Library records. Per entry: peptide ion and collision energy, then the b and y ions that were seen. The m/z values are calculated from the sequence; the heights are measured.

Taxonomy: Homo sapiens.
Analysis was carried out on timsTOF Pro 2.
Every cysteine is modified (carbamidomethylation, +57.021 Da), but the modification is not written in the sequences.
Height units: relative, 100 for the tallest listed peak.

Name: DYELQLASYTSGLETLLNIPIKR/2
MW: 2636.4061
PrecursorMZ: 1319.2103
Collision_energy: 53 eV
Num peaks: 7
408.140 100 b3
513.351 94 y4
521.224 78 b4
626.435 44 y5
833.404 42 b7
853.562 39 y7
1067.693 67 y9

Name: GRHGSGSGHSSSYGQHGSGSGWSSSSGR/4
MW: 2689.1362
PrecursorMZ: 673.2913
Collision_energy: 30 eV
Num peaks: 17
406.204 27 y4
417.192 100 b9^2
493.237 33 y5
580.269 4 y6
624.771 12 y13^2
639.296 28 b7
696.317 18 b8
766.348 14 y7
790.341 36 b16^2
823.369 14 y8
842.359 20 y17^2
862.368 4 b18^2
885.875 32 y18^2
910.401 26 y9
929.391 32 y19^2
967.423 28 y10
1111.476 13 y12

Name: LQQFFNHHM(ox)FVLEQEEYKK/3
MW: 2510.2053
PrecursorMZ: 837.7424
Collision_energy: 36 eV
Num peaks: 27
242.150 83 b2
370.208 53 b3
412.711 57 y6^2
438.271 21 y3
517.277 32 b4
673.809 24 b10^2
696.356 19 y5
723.343 52 b11^2
730.361 37 y11^2
778.388 58 b6
779.885 69 b12^2
824.415 20 y6
844.406 59 b13^2
867.419 70 y13^2
908.435 100 b14^2
924.441 95 y14^2
953.457 55 y7
997.975 70 y15^2
1037.478 85 b16^2
1052.506 40 b8
1066.542 43 y8
1071.509 33 y16^2
1135.539 45 y17^2
1165.610 75 y9
1183.057 64 b18^2
1199.568 43 y18^2
1312.678 39 y10

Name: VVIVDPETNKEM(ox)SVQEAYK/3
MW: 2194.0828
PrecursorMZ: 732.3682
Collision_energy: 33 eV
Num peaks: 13
312.228 28 b3
411.297 53 b4
526.324 61 b5
722.343 54 y12^2
824.415 9 y7
835.391 42 y14^2
892.904 44 y15^2
942.438 83 y16^2
943.464 51 b17^2
998.980 74 y17^2
1048.514 100 y18^2
1100.493 28 y9
1443.678 43 y12

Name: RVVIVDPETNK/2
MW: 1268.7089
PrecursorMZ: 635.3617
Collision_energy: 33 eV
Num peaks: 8
362.203 29 y3
468.329 18 b4
567.398 36 b5
588.299 100 y5
682.425 35 b6
908.520 7 b8
1009.568 17 b9
1123.611 84 b10

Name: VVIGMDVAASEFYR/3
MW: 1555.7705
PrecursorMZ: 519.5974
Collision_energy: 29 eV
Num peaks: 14
338.182 32 y2
369.250 20 b4
485.251 53 y3
614.293 5 y4
615.317 11 b6
701.325 100 y5
714.385 32 b7
772.362 59 y6
785.423 11 b8
843.400 27 y7
942.468 21 y8
943.492 21 b10
1057.495 6 y9
1245.557 11 y11

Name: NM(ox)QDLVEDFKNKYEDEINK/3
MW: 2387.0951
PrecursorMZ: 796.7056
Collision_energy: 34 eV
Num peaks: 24
262.086 54 b2
374.240 43 y3
390.144 100 b3
503.282 48 y4
505.171 37 b4
519.759 46 y8^2
576.780 54 y9^2
618.255 57 b5
618.782 7 b10^2
714.362 21 y11^2
747.352 52 y6
771.875 46 y12^2
836.397 73 y13^2
885.931 72 y14^2
910.415 39 y7
942.473 100 y15^2
961.393 28 b8
999.986 61 y16^2
1064.016 58 y17^2
1064.481 48 b17^2
1137.533 7 y18^2
1152.553 31 y9
1280.648 8 y10
1427.717 20 y11

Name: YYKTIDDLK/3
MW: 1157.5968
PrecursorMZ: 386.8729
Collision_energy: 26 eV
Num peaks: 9
260.197 89 y2
327.134 73 b2
375.224 70 y3
416.742 48 y7^2
490.251 68 y4
556.277 74 b4
603.335 100 y5
704.383 93 y6
832.477 80 y7

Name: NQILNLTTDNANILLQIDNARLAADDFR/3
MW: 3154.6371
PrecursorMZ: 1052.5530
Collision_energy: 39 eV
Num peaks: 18
322.187 74 y2
356.193 60 b3
469.277 100 b4
583.320 44 b5
696.404 83 b6
752.879 96 y13^2
797.452 31 b7
898.499 35 b8
979.526 35 y17^2
1015.045 71 y18^2
1129.580 68 y20^2
1180.104 25 y21^2
1230.628 60 y22^2
1231.672 51 b22^2
1287.170 41 y23^2
1344.191 82 y24^2
1400.733 23 y25^2
1457.275 35 y26^2

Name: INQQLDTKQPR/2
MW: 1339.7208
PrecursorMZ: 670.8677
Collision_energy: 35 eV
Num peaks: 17
272.172 54 y2
356.193 13 b3
400.230 54 y3
484.251 38 b4
528.325 14 y4
597.336 16 b5
629.373 96 y5
712.362 37 b6
744.400 75 y6
813.410 46 b7
857.484 100 y7
941.505 17 b8
985.543 47 y8
1069.564 43 b9
1113.601 26 y9
1166.616 27 b10
1227.644 15 y10

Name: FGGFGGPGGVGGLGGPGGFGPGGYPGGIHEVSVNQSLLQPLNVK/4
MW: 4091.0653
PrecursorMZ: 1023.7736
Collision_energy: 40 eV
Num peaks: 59
246.181 19 y2
349.713 13 y6^2
360.224 10 y3
409.187 15 b4
462.797 16 y8^2
466.208 14 b5
473.308 19 y4
506.313 11 y9^2
523.230 20 b6
570.343 22 y10^2
570.361 100 y5
620.283 8 b7
627.364 11 y11^2
676.898 14 y12^2
677.304 18 b8
698.420 54 y6
734.326 21 b9
811.504 61 y7
833.394 49 b10
890.416 4 b11
902.999 10 y16^2
924.588 25 y8
947.437 11 b12
959.541 5 y17^2
1011.620 24 y9
1016.563 10 y19^2
1060.521 31 b13
1065.089 69 y20^2
1117.542 19 b14
1139.678 12 y10
1146.621 16 y21^2
1174.564 25 b15
1175.132 21 y22^2
1203.642 23 y23^2
1252.169 42 y24^2
1253.721 11 y11
1271.617 13 b16
1277.599 7 b30^2
1280.680 48 y25^2
1327.133 9 b31^2
1328.638 13 b17
1352.790 13 y12
1354.214 13 y26^2
1370.649 10 b32^2
1382.724 14 y27^2
1385.660 26 b18
1411.235 12 y28^2
1420.183 9 b33^2
1439.822 11 y13
1459.762 6 y29^2
1477.204 16 b34^2
1488.272 10 y30^2
1516.783 5 y31^2
1532.728 8 b19
1541.234 4 b35^2
1589.750 8 b20
1641.292 10 b37^2
1667.933 15 y15
1697.834 5 b38^2

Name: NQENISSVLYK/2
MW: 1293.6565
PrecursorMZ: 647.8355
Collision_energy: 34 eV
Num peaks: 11
310.176 100 y2
423.260 59 y3
486.194 44 b4
522.329 28 y4
599.278 54 b5
609.361 60 y5
696.393 80 y6
773.342 34 b7
809.477 42 y7
923.520 29 y8
1052.562 60 y9

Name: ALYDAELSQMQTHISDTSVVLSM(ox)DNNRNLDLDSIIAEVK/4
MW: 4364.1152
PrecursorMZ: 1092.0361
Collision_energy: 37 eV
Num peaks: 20
463.219 59 b4
534.256 84 b5
559.345 47 y5
663.298 61 b6
759.461 42 y7
776.383 44 b7
863.415 57 b8
874.488 92 y8
987.572 27 y9
988.491 44 y17^2
991.473 72 b9
1045.989 100 b19^2
1088.549 72 y19^2
1095.523 77 b20^2
1102.599 31 y10
1138.083 95 y20^2
1152.065 50 b21^2
1195.581 42 b22^2
1215.683 38 y11
1250.572 36 b11